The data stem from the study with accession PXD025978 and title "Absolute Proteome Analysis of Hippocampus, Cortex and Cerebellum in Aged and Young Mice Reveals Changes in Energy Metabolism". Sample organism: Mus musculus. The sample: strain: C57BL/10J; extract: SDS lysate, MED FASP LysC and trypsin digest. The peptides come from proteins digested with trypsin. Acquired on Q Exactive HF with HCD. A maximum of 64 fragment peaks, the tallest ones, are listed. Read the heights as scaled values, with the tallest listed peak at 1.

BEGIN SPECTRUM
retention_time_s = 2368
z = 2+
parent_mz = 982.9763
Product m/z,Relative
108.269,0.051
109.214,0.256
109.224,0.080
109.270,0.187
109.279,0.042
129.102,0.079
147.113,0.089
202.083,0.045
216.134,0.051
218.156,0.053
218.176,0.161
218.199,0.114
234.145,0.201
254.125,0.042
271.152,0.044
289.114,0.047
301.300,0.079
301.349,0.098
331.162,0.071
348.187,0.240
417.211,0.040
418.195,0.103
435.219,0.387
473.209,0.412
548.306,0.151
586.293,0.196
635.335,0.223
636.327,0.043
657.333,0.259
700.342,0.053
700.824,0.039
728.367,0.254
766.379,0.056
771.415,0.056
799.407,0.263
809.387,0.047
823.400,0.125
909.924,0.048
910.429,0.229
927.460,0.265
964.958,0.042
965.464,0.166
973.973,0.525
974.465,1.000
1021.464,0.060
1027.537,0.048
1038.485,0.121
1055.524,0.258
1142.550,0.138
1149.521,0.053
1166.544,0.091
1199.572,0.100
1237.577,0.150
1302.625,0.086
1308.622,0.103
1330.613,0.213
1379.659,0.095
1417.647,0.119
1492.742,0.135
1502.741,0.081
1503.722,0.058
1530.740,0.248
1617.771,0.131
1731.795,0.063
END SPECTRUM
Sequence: NRSDIAAAQQSGMSLSNSK 99%
Mods: none | Elemental formula: C77H133N27O31S | Precursor error: -0.1 ppm | Explained intensity: 84% | Backbone bonds with an ion: 16 of 18 | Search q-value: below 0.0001 | Protein match: Septin 8 (Septin8, B1AQZ0) | Location: 429-447 | Organism: Mus musculus | Measured neutral mass: 1963.938 Da | Residues the ladder does not order: N1-R2, S3-D4
Annotated peaks: 147.11 y1, 234.15 y2, 348.19 y3, 435.22 y4, 548.31 y5, 635.34 y6, 766.38 y7, 823.40 y8, 910.43 y9, 1038.49 y10, 1166.54 y11, 1237.58 y12, 1308.62 y13, 1379.66 y14, 1492.74 y15, 271.15 b2, 473.21 b4, 586.29 b5, 657.33 b6, 728.37 b7, 799.41 b8, 927.46 b9, 1055.52 b10, 1142.55 b11, 1199.57 b12, 1330.61 b13, 1417.65 b14, 1530.74 b15, 1617.77 b16, 809.39 b16²⁺, 1731.80 b17, 909.92 b18²⁺, 129.10 y1-H2O, 216.13 y2-H2O, 331.16 y3-NH3, 417.21 y4-H2O, 418.20 y4-NH3, 1021.46 y10-NH3, 1149.52 y11-NH3, 254.13 b2-NH3, 700.82 b14-NH3²⁺, 771.42 a8, 1302.63 a13, 1502.74 a15, 973.97 p-H2O²⁺, 974.47 p-NH3²⁺, 202.08 int. SN, 289.11 int. SNS